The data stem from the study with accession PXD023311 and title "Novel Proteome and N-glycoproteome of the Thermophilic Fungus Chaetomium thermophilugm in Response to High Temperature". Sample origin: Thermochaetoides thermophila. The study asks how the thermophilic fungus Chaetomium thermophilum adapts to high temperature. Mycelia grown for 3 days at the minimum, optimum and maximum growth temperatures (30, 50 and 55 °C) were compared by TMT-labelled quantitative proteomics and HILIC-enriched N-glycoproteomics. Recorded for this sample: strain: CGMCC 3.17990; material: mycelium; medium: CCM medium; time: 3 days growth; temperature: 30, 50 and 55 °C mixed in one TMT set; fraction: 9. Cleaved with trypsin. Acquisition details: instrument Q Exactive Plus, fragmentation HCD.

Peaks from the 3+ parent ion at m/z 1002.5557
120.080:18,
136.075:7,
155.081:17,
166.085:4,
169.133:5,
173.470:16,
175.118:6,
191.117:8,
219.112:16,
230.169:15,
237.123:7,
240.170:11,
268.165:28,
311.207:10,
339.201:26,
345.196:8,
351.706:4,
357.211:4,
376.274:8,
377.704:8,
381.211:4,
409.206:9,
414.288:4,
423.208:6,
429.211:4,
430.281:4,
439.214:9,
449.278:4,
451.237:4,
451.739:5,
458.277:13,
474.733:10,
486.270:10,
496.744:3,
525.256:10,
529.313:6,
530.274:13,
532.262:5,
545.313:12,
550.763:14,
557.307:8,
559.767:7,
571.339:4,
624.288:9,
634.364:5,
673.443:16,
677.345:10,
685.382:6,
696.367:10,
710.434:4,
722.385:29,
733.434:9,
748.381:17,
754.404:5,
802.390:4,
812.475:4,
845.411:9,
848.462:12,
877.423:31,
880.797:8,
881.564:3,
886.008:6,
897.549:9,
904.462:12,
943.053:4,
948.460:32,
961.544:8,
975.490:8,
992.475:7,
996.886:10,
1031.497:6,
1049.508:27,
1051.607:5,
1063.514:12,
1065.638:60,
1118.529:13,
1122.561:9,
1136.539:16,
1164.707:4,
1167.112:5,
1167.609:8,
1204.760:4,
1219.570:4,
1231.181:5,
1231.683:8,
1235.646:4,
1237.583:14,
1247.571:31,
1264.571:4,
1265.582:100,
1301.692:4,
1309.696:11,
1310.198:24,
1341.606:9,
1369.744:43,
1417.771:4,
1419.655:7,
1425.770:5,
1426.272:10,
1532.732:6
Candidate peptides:
* [TMT6plex]-DISPFDAFLFGFNTSSK[TMT6plex]PSLK[TMT6plex] [90%]
Mods: a TMT 6/10/11-plex tag on the N-terminus, a TMT 6/10/11-plex tag on K17 and a TMT 6/10/11-plex tag on K21
Formula: C133[13C]12H220N27[15N]3O38
Precursor mass error: -2.2 ppm
Intensity explained: 16%
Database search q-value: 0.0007
Protein: Isoamyl alcohol oxidase-like protein (CTHT_0064240, G0SEM1)
Position in protein: 48-68
Organism: Chaetomium thermophilum
Neutral mass: 3004.645 Da
Order taken from the database: P4-D6, G11-F12, N13-T14, S15-K17, P18-L20
Ion assignments:
- 376.274: y1
- 673.443: y4
- 1204.760: y7
- 710.434: y9 2+
- 812.475: y11 2+
- 886.008: y12 2+
- 1051.607: y15 2+
- 1231.181: y18 2+
- 345.196: b1
- 458.277: b2
- 545.313: b3
- 904.462: b6
- 975.490: b7
- 1122.561: b8
- 1235.646: b9
- 1167.112: b17 2+
- 430.281: a2
- 996.886: precursor-NH3 3+
- 120.080: imm. F
- 230.169: whole tag
- 1167.609: b17 2+ isotope
- 1231.683: y18 2+ isotope